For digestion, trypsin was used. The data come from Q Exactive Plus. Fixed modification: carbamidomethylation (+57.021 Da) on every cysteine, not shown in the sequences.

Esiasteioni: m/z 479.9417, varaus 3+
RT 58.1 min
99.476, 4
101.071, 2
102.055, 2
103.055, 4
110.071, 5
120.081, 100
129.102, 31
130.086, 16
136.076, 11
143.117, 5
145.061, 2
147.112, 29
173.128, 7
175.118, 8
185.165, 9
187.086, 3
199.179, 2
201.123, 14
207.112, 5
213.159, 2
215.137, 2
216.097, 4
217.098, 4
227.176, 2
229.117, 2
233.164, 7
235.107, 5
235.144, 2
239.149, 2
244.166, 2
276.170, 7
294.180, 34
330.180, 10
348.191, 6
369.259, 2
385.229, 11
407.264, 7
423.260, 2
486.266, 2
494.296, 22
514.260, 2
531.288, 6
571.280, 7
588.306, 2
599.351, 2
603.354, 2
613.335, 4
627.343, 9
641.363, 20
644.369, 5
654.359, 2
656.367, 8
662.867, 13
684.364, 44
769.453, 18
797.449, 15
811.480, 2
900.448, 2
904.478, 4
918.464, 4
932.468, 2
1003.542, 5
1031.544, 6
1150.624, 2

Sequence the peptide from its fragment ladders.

The precursor appears at m/z 479.9417 with charge 3+; its neutral mass is 1436.803 Da.

For the y series, read from the C-terminus and start from water plus a proton (19.018):
y1 147.112: +128.094 = K
y2 294.180: +147.068 = F
y3 407.264: +113.084 = L/I
y4 494.296: +87.032 = S
y5 641.363: +147.067 = F
From the final y ion to the full peptide (MH+): 796.45 = an open gap

b series, reading in from the N-terminus, initial value a proton (1.007):
b2 213.159: +212.152 = a mass that would fit L/I + V
b3 369.259: +156.100 = R
b5 627.343: +258.084 = tentatively E + E
b6 684.364: +57.021 = G
b7 797.449: +113.085 = L/I
b9 1031.544: +234.095 = a mass that would fit A + Y, or F + S, or H + P
Whole peptide (MH+, less water) minus the last b ion: 388.26 = an open gap

So far the sequence reads <212.152>R<258.084>GLFSLFK, with masses in place of the unread parts. L is written for L/I.

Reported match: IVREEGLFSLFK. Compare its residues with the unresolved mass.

212.152: IV, 212.152 by calculation
258.084: EE, 258.085 by calculation
The peptide's calculated mass is 1436.803 Da.

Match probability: 99%
Labelled peaks: 120.081 is immonium F; 684.364 is b6; 294.180 is y2; 129.102 is y1-H2O; 147.112 is y1; 494.296 is y4; 641.363 is y5; 769.453 is a7; 130.086 is y1-NH3; 797.449 is b7; 201.123 is internal SL; 662.867 is y11++; 330.180 is internal LFS-H2O; 185.165 is a2; 627.343 is b5; 656.367 is a6; 407.264 is y3; 276.170 is y2-H2O; 173.128 is internal SL-CO; 1031.544 is b9; 348.191 is internal LFS; 235.107 is internal FS; 207.112 is internal FS-CO; 217.098 is internal FS-H2O; 613.335 is y10++; 213.159 is b2; 369.259 is b3; 599.351 is a5; 514.260 is internal VREE; 102.055 is immonium E